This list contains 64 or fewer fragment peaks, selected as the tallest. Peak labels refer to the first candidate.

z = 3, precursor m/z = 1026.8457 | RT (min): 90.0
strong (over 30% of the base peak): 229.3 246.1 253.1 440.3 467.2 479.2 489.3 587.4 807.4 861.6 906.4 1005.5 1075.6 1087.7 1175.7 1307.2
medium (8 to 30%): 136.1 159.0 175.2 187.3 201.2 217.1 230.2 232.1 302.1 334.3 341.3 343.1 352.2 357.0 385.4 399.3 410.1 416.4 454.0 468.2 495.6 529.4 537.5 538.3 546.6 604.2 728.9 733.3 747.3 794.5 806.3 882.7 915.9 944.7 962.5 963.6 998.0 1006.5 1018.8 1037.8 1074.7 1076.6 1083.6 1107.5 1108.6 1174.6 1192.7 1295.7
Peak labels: y1 = 175.2 | y2 = 232.1 | y4 = 489.3 | y5 = 604.2 | y6 = 733.3 | y7 = 861.6 | y8 = 962.5 | y9 = 1075.6 | y16++ = 915.9 | y17++ = 944.7 | y19++ = 1037.8 | b2 = 253.1 | b3 = 352.2 | b4 = 467.2 | b7 = 807.4 | b8 = 906.4 | b8++ = 454.0 | b9 = 1005.5 | b14++ = 747.3 | b24++ = 1295.7 | y10 or b11-NH3 = 1174.6 | b4 isotope = 468.2 | b9 isotope = 1006.5 | y9 isotope = 1076.6
Assignment: HDVDPNEVVSVGDEVEALVLTKEDKEGR
Confidence: confident, 99%
Mods: none
Chemical formula: C130H212N36O50
Intensity explained: 43%
Bonds covered: 17 of 27
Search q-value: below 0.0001
Protein match: Small ribosomal subunit protein bS1 (rpsA, A0QYY6)
Organism: Mycolicibacterium smegmatis
Neutral mass: 3077.515 Da
Order taken from the database: H1-D2, P5-E7, S10-V11, D13-E14, V15-V19, K25-E26

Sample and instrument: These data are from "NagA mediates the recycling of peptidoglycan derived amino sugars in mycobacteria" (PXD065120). Organism of origin: Mycolicibacterium smegmatis. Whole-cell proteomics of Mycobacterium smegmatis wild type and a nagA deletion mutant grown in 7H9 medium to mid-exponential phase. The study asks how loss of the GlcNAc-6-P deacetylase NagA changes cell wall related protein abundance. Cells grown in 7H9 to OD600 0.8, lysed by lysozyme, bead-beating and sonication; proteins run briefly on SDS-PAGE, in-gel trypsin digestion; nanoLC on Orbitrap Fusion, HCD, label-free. Digested with trypsin. The instrument was Orbitrap Fusion. Fragment m/z values are accurate only to about 0.5.